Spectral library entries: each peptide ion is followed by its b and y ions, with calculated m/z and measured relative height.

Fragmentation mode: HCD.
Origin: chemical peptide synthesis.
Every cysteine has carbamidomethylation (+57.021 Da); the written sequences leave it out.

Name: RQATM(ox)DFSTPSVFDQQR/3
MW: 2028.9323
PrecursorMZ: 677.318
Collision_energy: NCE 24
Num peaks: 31
175.119 3 y1
302.647 2 b5²⁺
303.178 1 y2
347.169 2 y5²⁺
356.204 2 b3
360.161 11 b6²⁺
396.704 2 y6²⁺
431.236 8 y3
433.695 10 b7²⁺
457.252 2 b4
477.211 7 b8²⁺
488.746 100 y8²⁺
527.735 3 b9²⁺
539.270 12 y9²⁺
546.263 13 y4
604.287 4 b5
619.777 2 b11²⁺
656.320 6 y11²⁺
669.311 3 b12²⁺
693.331 34 y5
719.314 30 b6
792.400 11 y6
866.383 21 b7
879.432 15 y7
953.415 11 b8
976.485 75 y8
1054.462 43 b9
1077.532 6 y9
1164.564 7 y10
1238.547 1 b11
1337.615 1 b12

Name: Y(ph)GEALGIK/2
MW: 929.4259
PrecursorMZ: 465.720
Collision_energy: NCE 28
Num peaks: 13
147.113 51 y1
260.197 14 y2
301.058 65 b2
317.218 98 y3
430.101 29 b3
430.302 48 y4
501.138 19 b4
501.340 80 y5
614.222 5 b5
630.382 45 y6
671.244 8 b6
687.404 100 y7
784.328 2 b7

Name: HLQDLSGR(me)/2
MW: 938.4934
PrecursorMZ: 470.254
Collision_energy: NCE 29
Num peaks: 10
189.135 5 y1
246.156 1 y2
251.150 53 b2
333.188 5 y3
401.725 1 y7²⁺
446.272 21 y4
494.236 5 b4
561.299 23 y5
689.358 100 y6
802.442 67 y7

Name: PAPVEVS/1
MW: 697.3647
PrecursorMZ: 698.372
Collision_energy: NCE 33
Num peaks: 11
106.050 10 y1
169.097 60 b2
205.118 4 y2
266.150 34 b3
334.161 18 y3
365.218 37 b4
433.229 6 y4
494.261 73 b5
530.282 100 y5
593.329 27 b6
601.319 13 y6

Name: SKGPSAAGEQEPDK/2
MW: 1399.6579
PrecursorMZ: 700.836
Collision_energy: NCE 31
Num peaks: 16
147.113 16 y1
216.134 57 b2
273.156 20 b3
359.193 64 y3
488.235 14 y4
564.762 21 y11²⁺
593.273 16 y12²⁺
616.294 25 y5
657.320 21 y13²⁺
802.358 32 y7
873.395 43 y8
944.432 20 y9
1031.464 27 y10
1042.480 29 b11
1128.517 43 y11
1185.538 100 y12

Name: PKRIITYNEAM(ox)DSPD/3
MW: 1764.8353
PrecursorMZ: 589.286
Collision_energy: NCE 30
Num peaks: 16
231.098 100 y2
318.130 3 y3
382.256 1 b3
436.771 2 b7²⁺
493.793 3 b8²⁺
558.314 9 b9²⁺
593.833 19 b10²⁺
608.424 5 b5
667.350 9 b11²⁺
709.472 1 b6
724.864 12 b12²⁺
768.380 20 b13²⁺
872.535 2 b7
986.578 2 b8
1115.621 3 b9
1186.658 3 b10